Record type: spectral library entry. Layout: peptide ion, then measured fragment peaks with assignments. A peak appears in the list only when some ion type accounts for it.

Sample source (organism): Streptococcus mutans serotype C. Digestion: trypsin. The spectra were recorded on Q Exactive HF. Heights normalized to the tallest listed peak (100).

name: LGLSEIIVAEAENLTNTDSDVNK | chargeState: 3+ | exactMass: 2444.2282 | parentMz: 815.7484
m/e          Intensity %  ion
171.113      22           b(2)
173.092      15           AE-CO internal
201.087      29           AE internal
201.123      13           LS internal
215.139      17           LT internal
217.082      7            SE internal
243.134      18           EI internal
261.155      36           y(2)
272.124      14           AEA internal
284.198      15           b(3)
312.154      12           LSE-H2O internal
315.130      14           AEN internal
330.165      17           LSE internal
360.223      14           y(3)
443.250      14           LSEI internal
472.276      7            a(5)
482.260      20           b(5)-H2O
500.270      24           b(5)
562.280      23           y(5)
595.342      19           b(6)-H2O
613.357      33           b(6)
677.304      23           y(6)
726.441      25           b(7)
778.357      34           y(7)
825.503      15           b(8)
875.373      18           y(8)-NH3
892.399      61           y(8)
975.433      16           y(9)-H2O
976.423      19           y(9)-NH3
993.445      100          y(9)
1106.523     17           y(10)
1220.559     20           y(11)
Match confidence: confident, 99%